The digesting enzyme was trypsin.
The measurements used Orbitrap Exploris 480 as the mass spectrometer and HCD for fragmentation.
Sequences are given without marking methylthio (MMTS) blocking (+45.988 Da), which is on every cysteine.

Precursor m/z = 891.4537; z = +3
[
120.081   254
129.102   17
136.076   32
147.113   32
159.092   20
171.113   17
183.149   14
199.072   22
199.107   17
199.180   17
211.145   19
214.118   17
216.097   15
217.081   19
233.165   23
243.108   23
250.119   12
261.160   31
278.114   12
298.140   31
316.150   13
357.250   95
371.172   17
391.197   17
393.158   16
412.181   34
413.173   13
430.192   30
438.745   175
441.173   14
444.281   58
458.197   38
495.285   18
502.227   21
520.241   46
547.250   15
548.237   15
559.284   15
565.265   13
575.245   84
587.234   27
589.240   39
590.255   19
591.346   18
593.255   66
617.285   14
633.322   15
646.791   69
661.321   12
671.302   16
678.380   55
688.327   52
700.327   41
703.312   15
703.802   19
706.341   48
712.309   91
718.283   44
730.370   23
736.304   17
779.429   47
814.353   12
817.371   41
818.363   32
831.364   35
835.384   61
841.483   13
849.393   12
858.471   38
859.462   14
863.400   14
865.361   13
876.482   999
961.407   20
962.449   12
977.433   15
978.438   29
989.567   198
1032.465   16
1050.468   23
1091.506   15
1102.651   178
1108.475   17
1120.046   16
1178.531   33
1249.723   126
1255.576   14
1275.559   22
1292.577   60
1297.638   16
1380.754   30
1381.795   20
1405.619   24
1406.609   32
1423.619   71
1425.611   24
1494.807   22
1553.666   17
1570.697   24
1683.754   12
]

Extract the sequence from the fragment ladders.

Precursor m/z = 891.4537, charge = 3+, neutral mass = 2671.339 Da.

y ions read from the C-terminal end; the starting point is water plus a proton (19.018):
y1 147.113: +128.095 = K
y3 357.250: +210.137 = a gap that fits L/I + P (order open)
y4 444.281: +87.031 = S
y5 591.346: +147.065 = F
y6 678.380: +87.034 = S
y7 779.429: +101.049 = T
y8 876.482: +97.053 = P
y9 989.567: +113.085 = L/I
y10 1102.651: +113.084 = L/I
y11 1249.723: +147.072 = F
y12 1380.754: +131.031 = M
y13 1494.807: +114.053 = N
From: last y ion; to: whole peptide (MH+); difference: 1177.54 = a gap of unknown composition

b series read N-terminus first; origin at a proton (1.007):
b2 217.081: +216.074 = a gap that fits D + T, or E + S (order open)
b3 316.150: +99.069 = V
b4 430.192: +114.042 = N
b5 593.255: +163.063 = Y
b6 706.341: +113.086 = L/I
b7 835.384: +129.043 = E
b9 1050.468: +215.084 = a gap that fits N + T, or Q + S (order open)
b10 1178.531: +128.063 = Q
b11 1292.577: +114.046 = N
b12 1423.619: +131.042 = M
b13 1570.697: +147.078 = F

Result: <gap 216.074>VNYLE<gap 215.084>QNMFLLPTSFS<gap 210.137>K, incomplete where a mass is shown. Each L may be isoleucine.

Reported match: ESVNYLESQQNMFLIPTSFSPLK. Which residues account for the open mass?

ES weighs 216.075, for the gap of 216.074.
SQ weighs 215.091, for the gap of 215.084.
PL weighs 210.137, for the gap of 210.137.
Calculated mass 2671.320 Da; observed 2671.339 Da.

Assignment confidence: 0.99
Fragment assignments: {"Imm-F": 120.081, "y1-H2O+": 129.102, "Imm-Y": 136.076, "y1+": 147.113, "internal-PT-CO": 171.113, "internal-IP-CO": 183.149, "b2-H2O+": 199.072, "internal-PT": 199.107, "internal-IP": 211.145, "internal-VN": 214.118, "internal-SQ": 216.097, "b2+": 217.081, "internal-FL-CO": 233.165, "internal-QN": 243.108, "internal-NY-CO": 250.119, "internal-FL": 261.160, "internal-NY": 278.114, "b3-H2O+": 298.140, "b3+": 316.150, "y3+": 357.250, "internal-NYL": 391.197, "internal-NMF": 393.158, "b4-H2O+": 412.181, "b4+": 430.192, "y8++": 438.745, "y4+": 444.281, "internal-SQQN": 458.197, "y9++": 495.285, "internal-NYLE": 520.241, "a5+": 565.265, "b5-H2O+": 575.245, "y5+": 591.346, "b5+": 593.255, "y6+": 678.380, "b6-H2O+": 688.327, "b6+": 706.341, "y7+": 779.429, "b7-H2O+": 817.371, "b7-NH3+": 818.363, "b7+": 835.384, "y8-H2O+": 858.471, "y8-NH3+": 859.462, "y8+": 876.482, "y9+": 989.567, "b9-H2O+": 1032.465, "b9+": 1050.468, "y10+": 1102.651, "b10+": 1178.531, "y11+": 1249.723, "b11-NH3+": 1275.559, "b11+": 1292.577, "y12+": 1380.754, "b12-H2O+": 1405.619, "b12+": 1423.619, "y13+": 1494.807, "b13-NH3+": 1553.666, "b13+": 1570.697, "b14+": 1683.754}